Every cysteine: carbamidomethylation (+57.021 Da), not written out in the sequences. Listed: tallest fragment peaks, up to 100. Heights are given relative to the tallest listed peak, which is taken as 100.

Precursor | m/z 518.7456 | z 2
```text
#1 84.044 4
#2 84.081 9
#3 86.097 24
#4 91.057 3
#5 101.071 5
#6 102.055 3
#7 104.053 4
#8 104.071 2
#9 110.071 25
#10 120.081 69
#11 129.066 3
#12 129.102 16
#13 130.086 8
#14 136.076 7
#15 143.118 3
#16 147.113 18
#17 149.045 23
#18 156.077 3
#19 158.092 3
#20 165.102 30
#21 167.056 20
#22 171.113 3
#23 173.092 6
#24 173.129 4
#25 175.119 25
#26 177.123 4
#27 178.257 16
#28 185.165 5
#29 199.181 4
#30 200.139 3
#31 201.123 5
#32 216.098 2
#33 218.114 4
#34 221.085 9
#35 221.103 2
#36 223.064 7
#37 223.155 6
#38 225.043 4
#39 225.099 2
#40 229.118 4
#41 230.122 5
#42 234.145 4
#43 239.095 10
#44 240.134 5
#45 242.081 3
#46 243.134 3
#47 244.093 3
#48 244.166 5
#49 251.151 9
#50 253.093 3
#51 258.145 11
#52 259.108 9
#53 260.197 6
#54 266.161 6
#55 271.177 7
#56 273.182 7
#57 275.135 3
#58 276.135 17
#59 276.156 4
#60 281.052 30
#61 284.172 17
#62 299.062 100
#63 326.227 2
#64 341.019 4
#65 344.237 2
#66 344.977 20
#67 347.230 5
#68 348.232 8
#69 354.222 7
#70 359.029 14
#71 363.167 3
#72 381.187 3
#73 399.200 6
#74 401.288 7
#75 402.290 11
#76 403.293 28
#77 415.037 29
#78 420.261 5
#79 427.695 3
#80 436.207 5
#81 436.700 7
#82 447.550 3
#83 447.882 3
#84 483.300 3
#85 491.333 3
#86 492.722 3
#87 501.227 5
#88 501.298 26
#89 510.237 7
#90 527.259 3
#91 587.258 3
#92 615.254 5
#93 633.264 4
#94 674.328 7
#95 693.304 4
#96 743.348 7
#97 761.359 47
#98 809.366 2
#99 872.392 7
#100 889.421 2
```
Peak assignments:
- y1, 147.113
- y2, 284.172
- y3, 399.200
- y4, 527.259
- y5, 674.328
- y6, 761.359
- y6++, 381.187
- y7, 889.421
- b2, 276.135
- b3, 363.167
- b4, 510.237
- y1-H2O, 129.102
- y1-NH3, 130.086
- y2-H2O, 266.161
- y6-H2O, 743.348
- y7-NH3, 872.392
- y7-H2O++, 436.207
- y7-NH3++, 436.700
- b2-NH3, 259.108
- Q-NH3 immonium, 84.044
- K-NH3 immonium, 84.081
- Q immonium, 101.071
- H immonium, 110.071
- F immonium, 120.081
Candidate sequences:
  FQSFQDHK 99%
Chemical formula: C47H65N13O14
Precursor error: -0.7 ppm
Matched intensity: 31%
Bonds covered: 7 of 7
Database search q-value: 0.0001
Protein's organism: Homo sapiens
Precursor neutral mass: 1035.477 Da

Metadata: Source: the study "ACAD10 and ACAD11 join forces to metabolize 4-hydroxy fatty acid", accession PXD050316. Sample: Homo sapiens. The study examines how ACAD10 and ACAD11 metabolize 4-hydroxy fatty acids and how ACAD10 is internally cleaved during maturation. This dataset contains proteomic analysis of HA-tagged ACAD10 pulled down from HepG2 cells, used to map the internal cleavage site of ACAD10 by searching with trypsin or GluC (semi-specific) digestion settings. Recorded for this sample: material: cell lysate affinity pull-down; extract: anti-HA pull-down. Enzymatic digestion was performed using trypsin. The peptide ions were fragmented by HCD; the mass spectrometer was Orbitrap Fusion Lumos.